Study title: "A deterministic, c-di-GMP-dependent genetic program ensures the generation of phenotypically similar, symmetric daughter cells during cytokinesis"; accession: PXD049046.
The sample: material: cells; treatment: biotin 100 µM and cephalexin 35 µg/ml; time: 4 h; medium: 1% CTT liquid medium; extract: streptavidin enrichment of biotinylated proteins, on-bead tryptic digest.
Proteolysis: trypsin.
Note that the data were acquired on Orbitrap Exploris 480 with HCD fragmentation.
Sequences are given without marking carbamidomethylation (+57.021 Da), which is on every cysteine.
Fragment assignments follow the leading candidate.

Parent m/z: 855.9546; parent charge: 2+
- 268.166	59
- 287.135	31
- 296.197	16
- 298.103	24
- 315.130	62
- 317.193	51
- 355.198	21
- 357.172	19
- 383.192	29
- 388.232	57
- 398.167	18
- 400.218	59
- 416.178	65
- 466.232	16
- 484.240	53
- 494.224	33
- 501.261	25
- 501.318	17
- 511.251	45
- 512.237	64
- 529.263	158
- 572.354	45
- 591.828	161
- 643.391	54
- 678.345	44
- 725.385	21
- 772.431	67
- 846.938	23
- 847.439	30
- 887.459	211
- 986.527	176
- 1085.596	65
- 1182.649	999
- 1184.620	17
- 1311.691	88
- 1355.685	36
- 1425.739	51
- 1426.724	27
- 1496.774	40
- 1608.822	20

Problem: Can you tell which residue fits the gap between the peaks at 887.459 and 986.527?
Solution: Gap of 99.068 observed, consistent with residue mass 99.068 for valine (V).

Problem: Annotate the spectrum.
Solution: y3 = 317.193, y4 = 388.232, y5 = 501.318, y6 = 572.354, y7 = 643.391, y8 = 772.431, y9 = 887.459, y10 = 986.527, y11 = 1085.596, y12 = 1182.649, y12 2+ = 591.828, y13 = 1311.691, y14 = 1425.739, y15 = 1496.774, b4 = 400.218, b5 = 529.263, b7 = 725.385, b3-H2O = 268.166, b4-NH3 = 383.192, b5-H2O = 511.251, b5-NH3 = 512.237, prec-NH3 2+ = 847.439, internal-TAN = 287.135, internal-PVV = 296.197, internal-ANE = 315.130, internal-TANE = 416.178

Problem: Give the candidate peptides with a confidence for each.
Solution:
1. LTANEPVVDEAALAAAR (confident)

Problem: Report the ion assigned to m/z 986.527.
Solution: m/z 986.527 is identified as y10, representing the last 10 residues (VDEAALAAAR), charge 1+.

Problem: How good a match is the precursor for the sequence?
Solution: Compared with the calculated m/z (855.9547), the error amounts to -0.1 ppm.